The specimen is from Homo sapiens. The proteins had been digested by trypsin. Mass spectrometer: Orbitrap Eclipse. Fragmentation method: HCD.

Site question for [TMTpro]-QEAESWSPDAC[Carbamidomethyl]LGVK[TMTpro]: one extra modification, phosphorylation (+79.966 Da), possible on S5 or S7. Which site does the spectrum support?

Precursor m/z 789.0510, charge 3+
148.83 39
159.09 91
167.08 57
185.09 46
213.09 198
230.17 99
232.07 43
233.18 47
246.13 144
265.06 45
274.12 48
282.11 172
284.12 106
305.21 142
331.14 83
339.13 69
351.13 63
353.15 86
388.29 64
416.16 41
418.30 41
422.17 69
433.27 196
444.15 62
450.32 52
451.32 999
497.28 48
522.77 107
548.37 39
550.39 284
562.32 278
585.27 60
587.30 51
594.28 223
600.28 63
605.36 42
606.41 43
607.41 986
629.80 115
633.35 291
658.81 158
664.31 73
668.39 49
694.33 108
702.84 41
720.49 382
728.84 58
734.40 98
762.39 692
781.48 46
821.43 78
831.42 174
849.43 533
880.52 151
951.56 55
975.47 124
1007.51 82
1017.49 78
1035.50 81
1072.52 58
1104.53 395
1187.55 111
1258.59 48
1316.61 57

For b5+ at 849.43 and b6+ at 1035.50, S7 gives a match and placement on S5 gives none. The modification resides on S7; written in full, [TMTpro]-QEAESWS[Phospho]PDAC[Carbamidomethyl]LGVK[TMTpro].

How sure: almost certain, 99%
Assigned peaks: 451.32 = y1+, 550.39 = y2+, 607.41 = y3+, 720.49 = y4+, 880.52 = y5+, 951.56 = y6+, 433.27 = b1+, 562.32 = b2+, 633.35 = b3+, 762.39 = b4+, 849.43 = b5+, 1035.50 = b6+, 831.42 = b5-H2O+, 1017.49 = b6-H2O+, 1104.53 = b7-H3PO4+, 1316.61 = b9-H3PO4+, 605.36 = a3+, 734.40 = a4+, 821.43 = a5+, 1007.51 = a6+, 185.09 = int PD-CO, 213.09 = int PD, 232.07 = int AC[Carbamidomethyl], 246.13 = int C[Carbamidomethyl]L-CO, 265.06 = int S[Phospho]P, 274.12 = int C[Carbamidomethyl]L, 284.12 = int PDA, 331.14 = int C[Carbamidomethyl]LG, 444.15 = int PDAC[Carbamidomethyl], 159.09 = immonium W, 305.21 = tag ion